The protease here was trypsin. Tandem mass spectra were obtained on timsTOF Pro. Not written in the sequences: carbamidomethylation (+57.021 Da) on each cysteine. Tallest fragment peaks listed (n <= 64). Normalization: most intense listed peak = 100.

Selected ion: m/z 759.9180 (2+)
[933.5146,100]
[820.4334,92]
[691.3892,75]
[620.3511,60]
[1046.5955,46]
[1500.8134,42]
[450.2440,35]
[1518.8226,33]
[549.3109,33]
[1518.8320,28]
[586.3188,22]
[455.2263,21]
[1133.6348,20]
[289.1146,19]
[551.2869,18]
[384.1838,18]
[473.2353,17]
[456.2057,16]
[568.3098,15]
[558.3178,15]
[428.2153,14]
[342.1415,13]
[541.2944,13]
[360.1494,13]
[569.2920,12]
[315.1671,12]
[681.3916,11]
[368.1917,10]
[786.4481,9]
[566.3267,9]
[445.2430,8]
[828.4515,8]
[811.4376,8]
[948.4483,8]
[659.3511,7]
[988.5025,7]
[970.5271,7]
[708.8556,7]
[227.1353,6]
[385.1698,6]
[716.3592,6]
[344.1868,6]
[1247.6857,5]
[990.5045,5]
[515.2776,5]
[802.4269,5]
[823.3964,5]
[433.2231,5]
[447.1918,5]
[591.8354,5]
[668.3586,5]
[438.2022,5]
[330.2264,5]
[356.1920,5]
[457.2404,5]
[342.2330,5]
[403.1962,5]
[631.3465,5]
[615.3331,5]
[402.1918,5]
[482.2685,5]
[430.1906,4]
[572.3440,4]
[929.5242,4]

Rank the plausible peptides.
LASNSLLEAAVFGAR
Est. probability: 99%
Alternatives: none found

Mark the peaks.
289.1146 (int(SNS)) | 315.1671 (int(NSL)) | 360.1494 (int(ASNS)) | 368.1917 (b4-H2O) | 433.2231 (y4-NH3) | 445.2430 (a5) | 450.2440 (y4) | 455.2263 (b5-H2O) | 456.2057 (b5-NH3) | 473.2353 (b5) | 549.3109 (y5) | 558.3178 (y11-H2O^2) | 568.3098 (b6-H2O) | 569.2920 (b6-NH3) | 586.3188 (b6) | 615.3331 (y12-H2O^2) | 620.3511 (y6) | 659.3511 (y13-NH3^2) | 681.3916 (b7-H2O) | 691.3892 (y7) | 802.4269 (y8-H2O) | 820.4334 (y8) | 828.4515 (b8) | 933.5146 (y9) | 970.5271 (b10) | 1046.5955 (y10) | 1133.6348 (y11) | 1247.6857 (y12) | 1518.8226 (p)

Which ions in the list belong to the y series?
y4, y5, y6, y7, y8, y9, y10, y11 and y12.

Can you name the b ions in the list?
b5, b6, b8 and b10.